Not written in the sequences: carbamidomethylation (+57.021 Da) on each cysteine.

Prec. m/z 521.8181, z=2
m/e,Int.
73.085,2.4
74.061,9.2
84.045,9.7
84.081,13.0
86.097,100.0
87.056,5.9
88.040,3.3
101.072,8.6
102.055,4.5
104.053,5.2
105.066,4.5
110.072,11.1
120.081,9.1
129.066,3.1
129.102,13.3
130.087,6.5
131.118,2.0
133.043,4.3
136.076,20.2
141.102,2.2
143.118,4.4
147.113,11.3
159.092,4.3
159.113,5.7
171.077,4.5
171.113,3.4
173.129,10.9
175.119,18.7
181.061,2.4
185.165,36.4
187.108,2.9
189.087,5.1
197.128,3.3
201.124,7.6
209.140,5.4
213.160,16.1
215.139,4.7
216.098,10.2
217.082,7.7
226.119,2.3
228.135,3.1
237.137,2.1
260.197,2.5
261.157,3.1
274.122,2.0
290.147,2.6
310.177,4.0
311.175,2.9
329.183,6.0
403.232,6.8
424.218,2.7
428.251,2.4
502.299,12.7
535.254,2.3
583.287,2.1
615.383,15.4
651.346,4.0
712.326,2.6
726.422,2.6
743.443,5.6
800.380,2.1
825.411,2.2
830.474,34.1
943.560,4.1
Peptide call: VLSQLVLDR
ID confidence: 99%
Modifications: none | Elemental formula: C46H83N13O14 | Calculated mass: 1041.6182 Da | Precursor error: +3.3 ppm | Share of listed intensity explained: 59% | Bonds covered: 8 of 8 | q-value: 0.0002 | Measured neutral mass: 1041.622 Da
Peak annotations: y_1 at 175.119 | y_2 at 290.147 | y_3 at 403.232 | y_4 at 502.299 | y_5 at 615.383 | y_6 at 743.443 | y_7 at 830.474 | y_8 at 943.560 | b_2 at 213.160 | b_4 at 428.251 | y_6-NH3 at 726.422 | a_2 at 185.165 | internal-LS-CO at 173.129 | internal-LS at 201.124 | internal-SQ at 216.098 | internal-LSQ-H2O at 311.175 | internal-LSQ at 329.183 | Imm-Q-NH3 at 84.045 | Imm-L/I at 86.097 | Imm-D at 88.040 | Imm-Q at 101.072

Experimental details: Proteolytic enzyme: trypsin. Frag. method: HCD.